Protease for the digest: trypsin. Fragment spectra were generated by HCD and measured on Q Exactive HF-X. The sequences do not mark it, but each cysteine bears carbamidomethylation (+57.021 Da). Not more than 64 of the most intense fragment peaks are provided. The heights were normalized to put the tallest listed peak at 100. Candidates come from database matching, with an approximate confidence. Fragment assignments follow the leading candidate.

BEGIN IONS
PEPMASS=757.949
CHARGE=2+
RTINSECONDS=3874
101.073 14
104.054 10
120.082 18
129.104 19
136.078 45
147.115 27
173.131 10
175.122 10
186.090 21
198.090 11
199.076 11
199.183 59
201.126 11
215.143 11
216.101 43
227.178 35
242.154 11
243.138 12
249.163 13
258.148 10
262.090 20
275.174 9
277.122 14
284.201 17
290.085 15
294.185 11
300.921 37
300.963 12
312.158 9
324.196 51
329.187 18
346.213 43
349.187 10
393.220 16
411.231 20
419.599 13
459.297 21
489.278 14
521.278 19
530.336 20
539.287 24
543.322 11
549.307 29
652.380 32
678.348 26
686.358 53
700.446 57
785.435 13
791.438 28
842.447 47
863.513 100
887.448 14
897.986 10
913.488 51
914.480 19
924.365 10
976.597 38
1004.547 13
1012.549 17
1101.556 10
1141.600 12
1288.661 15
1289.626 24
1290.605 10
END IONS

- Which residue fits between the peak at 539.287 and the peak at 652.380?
  Gap 113.093: leucine or isoleucine (L/I), residue mass 113.084.

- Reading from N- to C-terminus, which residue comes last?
  The residue is lysine (K).

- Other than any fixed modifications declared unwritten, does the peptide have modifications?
  Yes, record cyclisation to pyroglutamate on the N-terminus.

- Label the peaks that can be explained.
  y1 147.12
y2 275.17
y3 346.21
y4 459.30
y5 530.34
y7 700.45
y8 863.51
y9 976.60
b3 324.20
b4 411.23
b5 539.29
b6 652.38
y1-18 129.10
y2-17 258.15
y3-17 329.19
b4-18 393.22
b5-18 521.28
internal GLA 242.15
Q immonium 101.07
Y immonium 136.08

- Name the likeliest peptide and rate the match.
  (-17.03)-QVLSQIYGLAIAQK (90%)

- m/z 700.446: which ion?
  Identity of m/z 700.446: y7 - the last 7 residues (GLAIAQK), charge 1+.

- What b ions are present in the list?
  b3, b4, b5 and b6.